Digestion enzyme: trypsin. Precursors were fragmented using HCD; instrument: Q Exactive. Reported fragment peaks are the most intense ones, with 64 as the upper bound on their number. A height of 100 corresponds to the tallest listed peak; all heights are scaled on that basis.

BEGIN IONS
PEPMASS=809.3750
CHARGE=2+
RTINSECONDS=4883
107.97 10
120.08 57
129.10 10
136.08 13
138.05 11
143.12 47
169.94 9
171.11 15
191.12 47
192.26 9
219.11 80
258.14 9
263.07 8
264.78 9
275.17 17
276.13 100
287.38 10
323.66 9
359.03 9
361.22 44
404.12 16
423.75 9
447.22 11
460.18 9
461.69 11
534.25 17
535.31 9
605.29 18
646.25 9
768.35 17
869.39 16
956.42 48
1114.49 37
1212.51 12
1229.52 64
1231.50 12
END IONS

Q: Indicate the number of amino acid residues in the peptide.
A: Number of residues: 16.

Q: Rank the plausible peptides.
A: FAGIDGTSTYASGDQK - confident

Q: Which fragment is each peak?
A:
m/z 275.17: y2
m/z 447.22: y4
m/z 534.25: y5
m/z 605.29: y6
m/z 768.35: y7
m/z 869.39: y8
m/z 956.42: y9
m/z 1114.49: y11
m/z 1229.52: y12
m/z 219.11: b2
m/z 276.13: b3
m/z 129.10: y1-H2O
m/z 258.14: y2-NH3
m/z 1212.51: y12-NH3
m/z 191.12: a2
m/z 143.12: int(GI-CO)
m/z 171.11: int(GI)
m/z 120.08: imm(F)
m/z 136.08: imm(Y)

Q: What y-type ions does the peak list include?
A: y2, y4, y5, y6, y7, y8, y9, y11 and y12.